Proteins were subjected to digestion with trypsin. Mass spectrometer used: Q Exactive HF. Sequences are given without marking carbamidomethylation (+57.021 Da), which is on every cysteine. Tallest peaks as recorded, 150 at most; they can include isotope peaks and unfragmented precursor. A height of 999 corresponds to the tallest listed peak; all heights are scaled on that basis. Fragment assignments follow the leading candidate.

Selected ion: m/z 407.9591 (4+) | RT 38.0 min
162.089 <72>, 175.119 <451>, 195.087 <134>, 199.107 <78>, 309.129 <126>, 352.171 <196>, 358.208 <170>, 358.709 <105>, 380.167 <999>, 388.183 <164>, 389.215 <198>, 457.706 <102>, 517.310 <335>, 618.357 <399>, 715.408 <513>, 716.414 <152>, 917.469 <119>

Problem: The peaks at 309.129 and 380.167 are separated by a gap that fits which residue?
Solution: The separation is 71.038, consistent with alanine (A) at residue mass 71.037.

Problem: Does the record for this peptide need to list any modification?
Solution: The answer is no.

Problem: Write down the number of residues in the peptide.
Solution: Residue count: 16.

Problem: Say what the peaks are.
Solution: 175.119 (y1); 195.087 (b2); 199.107 (PT internal); 309.129 (b4); 352.171 (a5); 358.208 (y6++); 358.709 (y6++ iso1); 380.167 (b5); 388.183 (SGKD internal); 389.215 (y3); 457.706 (b10++); 517.310 (y4); 618.357 (y5); 715.408 (y6); 716.414 (y6 iso1)

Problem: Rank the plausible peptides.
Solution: HGGGAFSGKDPTKVDR (99%)